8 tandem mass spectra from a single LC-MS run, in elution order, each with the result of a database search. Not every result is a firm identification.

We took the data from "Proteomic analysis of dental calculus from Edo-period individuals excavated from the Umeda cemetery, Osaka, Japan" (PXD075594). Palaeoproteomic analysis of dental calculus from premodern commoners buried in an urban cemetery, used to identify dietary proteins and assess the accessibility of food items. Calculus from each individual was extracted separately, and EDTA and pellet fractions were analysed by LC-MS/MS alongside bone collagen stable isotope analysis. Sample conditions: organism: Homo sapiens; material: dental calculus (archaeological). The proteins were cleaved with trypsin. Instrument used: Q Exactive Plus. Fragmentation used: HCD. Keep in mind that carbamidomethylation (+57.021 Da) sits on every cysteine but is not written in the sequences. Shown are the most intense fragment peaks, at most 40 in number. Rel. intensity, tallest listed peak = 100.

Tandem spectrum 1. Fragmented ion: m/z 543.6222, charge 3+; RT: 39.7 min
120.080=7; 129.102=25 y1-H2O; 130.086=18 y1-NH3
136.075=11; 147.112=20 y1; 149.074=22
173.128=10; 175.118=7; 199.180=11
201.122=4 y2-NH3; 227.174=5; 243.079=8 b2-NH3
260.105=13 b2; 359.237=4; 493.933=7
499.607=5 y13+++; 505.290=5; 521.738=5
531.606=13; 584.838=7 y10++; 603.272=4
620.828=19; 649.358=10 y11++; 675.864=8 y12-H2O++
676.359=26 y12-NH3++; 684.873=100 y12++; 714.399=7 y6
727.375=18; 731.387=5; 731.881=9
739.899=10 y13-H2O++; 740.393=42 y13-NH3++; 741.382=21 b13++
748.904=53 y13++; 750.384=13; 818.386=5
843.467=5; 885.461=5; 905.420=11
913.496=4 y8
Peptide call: MQAERVAQWRGPAK selected as M+1
Certainty: almost certain, 99%

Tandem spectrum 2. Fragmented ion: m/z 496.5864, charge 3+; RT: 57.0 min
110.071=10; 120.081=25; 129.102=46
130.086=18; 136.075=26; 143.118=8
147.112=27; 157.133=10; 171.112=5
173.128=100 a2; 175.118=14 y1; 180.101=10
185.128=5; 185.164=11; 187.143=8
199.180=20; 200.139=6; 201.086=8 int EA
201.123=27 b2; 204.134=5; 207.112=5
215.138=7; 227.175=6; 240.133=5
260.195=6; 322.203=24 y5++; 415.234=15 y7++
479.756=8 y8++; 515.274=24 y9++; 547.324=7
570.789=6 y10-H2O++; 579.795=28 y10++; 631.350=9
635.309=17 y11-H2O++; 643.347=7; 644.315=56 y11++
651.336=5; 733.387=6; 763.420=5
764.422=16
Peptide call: SLEEAEAN[+0.9840]LQRAR
Certainty: highly likely, 90%
Other candidates: SLEEAEANLQ[+0.9840]RAR (less likely, 5%)
Too few site-determining ions to place the modification firmly.

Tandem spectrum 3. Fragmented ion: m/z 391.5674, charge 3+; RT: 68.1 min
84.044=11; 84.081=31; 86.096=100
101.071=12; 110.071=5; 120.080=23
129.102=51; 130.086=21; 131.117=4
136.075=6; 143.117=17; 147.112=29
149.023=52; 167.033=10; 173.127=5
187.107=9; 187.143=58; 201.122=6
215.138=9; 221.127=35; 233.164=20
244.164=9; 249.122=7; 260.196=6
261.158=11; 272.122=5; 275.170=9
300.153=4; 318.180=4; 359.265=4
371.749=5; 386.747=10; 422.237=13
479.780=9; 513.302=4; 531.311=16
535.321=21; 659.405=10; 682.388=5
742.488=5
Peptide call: no confident match

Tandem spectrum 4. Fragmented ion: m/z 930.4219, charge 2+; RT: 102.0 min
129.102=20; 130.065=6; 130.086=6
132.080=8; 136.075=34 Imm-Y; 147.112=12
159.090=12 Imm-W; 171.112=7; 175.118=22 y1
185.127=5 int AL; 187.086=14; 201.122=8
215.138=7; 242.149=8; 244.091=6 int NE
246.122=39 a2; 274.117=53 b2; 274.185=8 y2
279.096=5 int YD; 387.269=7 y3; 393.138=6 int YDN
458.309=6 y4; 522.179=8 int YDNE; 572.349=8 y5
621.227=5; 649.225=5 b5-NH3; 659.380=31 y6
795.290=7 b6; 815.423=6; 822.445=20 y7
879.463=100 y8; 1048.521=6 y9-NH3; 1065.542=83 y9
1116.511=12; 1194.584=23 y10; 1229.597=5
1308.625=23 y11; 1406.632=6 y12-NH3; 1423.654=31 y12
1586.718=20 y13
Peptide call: SWYDNEWGYSNALVR
Certainty: almost certain, 99%

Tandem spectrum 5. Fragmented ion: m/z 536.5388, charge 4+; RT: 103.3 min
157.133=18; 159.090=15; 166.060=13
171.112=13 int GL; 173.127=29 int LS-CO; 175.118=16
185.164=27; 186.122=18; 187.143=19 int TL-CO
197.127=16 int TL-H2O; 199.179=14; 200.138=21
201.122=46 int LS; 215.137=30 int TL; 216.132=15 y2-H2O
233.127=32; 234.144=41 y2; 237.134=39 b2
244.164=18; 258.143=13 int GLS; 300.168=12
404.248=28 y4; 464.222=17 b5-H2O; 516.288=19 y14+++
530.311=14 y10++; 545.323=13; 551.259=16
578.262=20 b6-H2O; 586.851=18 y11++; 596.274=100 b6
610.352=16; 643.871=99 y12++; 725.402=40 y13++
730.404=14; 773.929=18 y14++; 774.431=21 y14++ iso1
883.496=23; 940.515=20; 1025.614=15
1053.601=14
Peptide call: VHGSTNPYNIVRATLDGLSK selected as M+1
Certainty: highly likely, 90%

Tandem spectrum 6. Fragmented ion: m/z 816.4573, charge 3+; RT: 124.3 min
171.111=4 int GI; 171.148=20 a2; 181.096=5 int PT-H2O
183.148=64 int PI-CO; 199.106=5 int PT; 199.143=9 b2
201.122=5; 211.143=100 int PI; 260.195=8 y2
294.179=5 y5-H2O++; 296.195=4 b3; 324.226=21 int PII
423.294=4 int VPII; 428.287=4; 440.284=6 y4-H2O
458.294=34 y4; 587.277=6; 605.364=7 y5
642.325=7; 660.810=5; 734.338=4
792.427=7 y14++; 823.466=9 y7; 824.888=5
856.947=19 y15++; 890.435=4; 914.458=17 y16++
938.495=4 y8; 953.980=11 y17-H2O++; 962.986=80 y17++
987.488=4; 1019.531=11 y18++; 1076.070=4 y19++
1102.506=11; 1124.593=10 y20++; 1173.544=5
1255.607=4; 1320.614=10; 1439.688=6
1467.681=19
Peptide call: VVPIIPDEARTFGIDAFFPTIK selected as M+1
Certainty: highly likely, 90%

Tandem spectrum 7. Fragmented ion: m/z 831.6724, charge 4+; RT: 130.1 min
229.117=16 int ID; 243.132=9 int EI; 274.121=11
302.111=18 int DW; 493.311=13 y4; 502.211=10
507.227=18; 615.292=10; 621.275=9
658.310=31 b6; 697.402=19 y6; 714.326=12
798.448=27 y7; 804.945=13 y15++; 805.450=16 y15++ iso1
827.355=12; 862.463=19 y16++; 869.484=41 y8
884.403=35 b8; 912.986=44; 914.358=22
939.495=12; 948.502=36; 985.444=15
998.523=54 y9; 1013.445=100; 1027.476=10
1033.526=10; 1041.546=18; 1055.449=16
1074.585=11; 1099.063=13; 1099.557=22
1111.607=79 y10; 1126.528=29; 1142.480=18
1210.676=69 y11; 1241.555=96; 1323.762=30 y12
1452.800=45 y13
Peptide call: VSAERDPENIDWANDGVEIVLEATGFFAKK selected as M+3
Certainty: highly likely, 85%

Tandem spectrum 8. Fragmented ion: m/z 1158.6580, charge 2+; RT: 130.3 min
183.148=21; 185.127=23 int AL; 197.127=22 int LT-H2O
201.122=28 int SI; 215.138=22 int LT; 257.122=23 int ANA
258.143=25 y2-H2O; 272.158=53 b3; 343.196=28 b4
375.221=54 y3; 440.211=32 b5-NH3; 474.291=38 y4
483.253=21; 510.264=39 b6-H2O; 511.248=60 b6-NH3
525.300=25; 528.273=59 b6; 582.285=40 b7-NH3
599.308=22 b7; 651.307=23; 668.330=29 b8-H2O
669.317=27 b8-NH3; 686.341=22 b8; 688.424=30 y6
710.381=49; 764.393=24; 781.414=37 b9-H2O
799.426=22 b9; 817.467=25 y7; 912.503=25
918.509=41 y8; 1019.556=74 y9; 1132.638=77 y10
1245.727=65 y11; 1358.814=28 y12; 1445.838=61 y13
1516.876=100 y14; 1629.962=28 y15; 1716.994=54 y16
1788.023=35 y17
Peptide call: SALANAASIASLLLTTETLVVEK selected as M+1
Certainty: almost certain, 99%